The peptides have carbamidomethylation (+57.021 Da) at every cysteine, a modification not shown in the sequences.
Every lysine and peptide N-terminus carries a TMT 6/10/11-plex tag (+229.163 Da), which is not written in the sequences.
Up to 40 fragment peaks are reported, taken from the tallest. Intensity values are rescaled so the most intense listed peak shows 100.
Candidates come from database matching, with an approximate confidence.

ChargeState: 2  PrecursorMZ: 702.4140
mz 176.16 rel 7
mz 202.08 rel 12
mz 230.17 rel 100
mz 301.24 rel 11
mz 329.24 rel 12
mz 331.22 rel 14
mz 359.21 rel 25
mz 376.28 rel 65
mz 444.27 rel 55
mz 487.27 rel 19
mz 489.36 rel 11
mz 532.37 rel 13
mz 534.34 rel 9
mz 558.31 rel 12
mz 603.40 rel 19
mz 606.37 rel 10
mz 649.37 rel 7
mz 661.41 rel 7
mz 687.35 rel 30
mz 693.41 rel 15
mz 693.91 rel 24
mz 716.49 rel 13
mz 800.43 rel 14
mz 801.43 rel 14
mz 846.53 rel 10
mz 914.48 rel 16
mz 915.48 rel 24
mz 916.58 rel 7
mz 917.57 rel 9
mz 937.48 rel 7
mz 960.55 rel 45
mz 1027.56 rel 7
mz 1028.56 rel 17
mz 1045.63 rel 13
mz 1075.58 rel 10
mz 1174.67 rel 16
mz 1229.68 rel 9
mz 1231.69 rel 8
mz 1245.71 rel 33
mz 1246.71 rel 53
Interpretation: EQAEINIK selected as M+1 90% or VDPASVTEK 5%
Different peptides fit this precursor.
PTMs: only the fixed ones | Molecular formula: C56[13C]8H109N13[15N]2O19 | Intensity explained: 50% | Measured neutral mass: 1402.813 Da (M+1 peak) | Residues whose order the peaks leave open: none
Annotated peaks (top candidate): 230.17 tag ion; 331.22 a1+; 359.21 b1+; 376.28 y1+; 487.27 b2+; 489.36 y2+; 558.31 b3+; 603.40 y3+; 687.35 b4+; 716.49 y4+; 800.43 b5+; 801.43 b5+ isotope; 914.48 b6+; 915.48 b6+ isotope; 1027.56 b7+; 1028.56 b7+ isotope

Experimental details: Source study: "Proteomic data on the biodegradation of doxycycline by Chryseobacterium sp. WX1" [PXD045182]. In terms of species, the sample is from Chryseobacterium sp. P567. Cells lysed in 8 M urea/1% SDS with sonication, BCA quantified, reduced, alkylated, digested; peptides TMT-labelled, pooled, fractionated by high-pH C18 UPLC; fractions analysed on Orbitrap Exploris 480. Experimental condition: strain: WX1; material: cells; time: 24 h; medium: doxycycline degradation medium. Digested with trypsin. Acquired on Orbitrap Exploris 480 with HCD.